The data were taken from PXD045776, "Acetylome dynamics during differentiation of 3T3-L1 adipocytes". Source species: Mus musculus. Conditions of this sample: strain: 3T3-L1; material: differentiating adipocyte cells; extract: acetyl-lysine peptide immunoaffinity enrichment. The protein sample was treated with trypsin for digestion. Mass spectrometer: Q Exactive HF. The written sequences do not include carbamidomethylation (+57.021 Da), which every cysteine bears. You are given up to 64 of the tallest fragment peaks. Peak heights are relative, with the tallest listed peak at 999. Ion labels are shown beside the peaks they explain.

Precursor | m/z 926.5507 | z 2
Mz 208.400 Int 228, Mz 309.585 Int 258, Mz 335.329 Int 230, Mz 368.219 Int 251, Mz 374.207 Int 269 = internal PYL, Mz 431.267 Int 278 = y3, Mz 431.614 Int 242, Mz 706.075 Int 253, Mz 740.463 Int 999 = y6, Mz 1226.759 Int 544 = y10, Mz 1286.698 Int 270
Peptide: IAEVGGVPYLLPLVNK[Acetyl]K
How sure: 55%
Alternative assignments: something unlisted, probability 45%
Observed mass: 1851.087 Da